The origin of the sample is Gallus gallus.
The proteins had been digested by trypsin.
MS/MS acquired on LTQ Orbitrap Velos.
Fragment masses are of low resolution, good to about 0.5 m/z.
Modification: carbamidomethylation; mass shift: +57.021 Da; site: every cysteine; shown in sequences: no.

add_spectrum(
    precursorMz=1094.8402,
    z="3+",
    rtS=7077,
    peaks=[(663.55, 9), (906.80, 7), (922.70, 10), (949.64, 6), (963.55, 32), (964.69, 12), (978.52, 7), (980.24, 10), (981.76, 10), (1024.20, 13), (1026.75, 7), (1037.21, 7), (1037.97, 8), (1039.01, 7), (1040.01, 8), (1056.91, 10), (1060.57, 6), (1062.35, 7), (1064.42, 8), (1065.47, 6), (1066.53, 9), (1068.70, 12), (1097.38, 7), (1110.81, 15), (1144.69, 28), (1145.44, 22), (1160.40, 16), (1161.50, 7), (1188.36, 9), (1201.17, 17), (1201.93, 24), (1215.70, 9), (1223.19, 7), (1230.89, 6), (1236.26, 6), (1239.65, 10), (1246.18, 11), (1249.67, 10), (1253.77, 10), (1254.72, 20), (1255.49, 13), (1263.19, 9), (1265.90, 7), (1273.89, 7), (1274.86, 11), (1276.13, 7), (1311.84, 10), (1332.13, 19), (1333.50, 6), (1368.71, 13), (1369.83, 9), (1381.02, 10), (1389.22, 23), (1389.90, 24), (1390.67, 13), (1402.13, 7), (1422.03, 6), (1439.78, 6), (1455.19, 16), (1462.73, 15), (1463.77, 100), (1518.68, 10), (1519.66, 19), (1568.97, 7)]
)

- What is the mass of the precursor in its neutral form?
  3281.499 Da [(m/z − 1.00728) × 3].

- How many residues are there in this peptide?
  29 amino acid residues.

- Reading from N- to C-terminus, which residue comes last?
  Lysine, K.

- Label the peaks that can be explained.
  963.55 = y9, 1144.69 = y20++, 1389.22 = y24++, 1519.66 = y26++, 1201.17 = y21++, 1462.73 = y25++, 1110.81 = y10, 1368.71 = y12, 964.69 = y9 M+1, 1246.18 = b22++, 1274.86 = y22++, 922.70 = y16++ or b16++, 1239.65 = y11, 980.24 = y17++, 1369.83 = y12 M+1, 663.55 = y6, 978.52 = b9-NH3

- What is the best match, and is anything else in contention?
  SGTIFDNFLITDDEKFAEEFGNETWGATK, 99%

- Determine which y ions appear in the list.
  y6, y9, y10, y11, y12, y17, y20, y21, y22, y24, y25 and y26.

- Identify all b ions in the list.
  b22.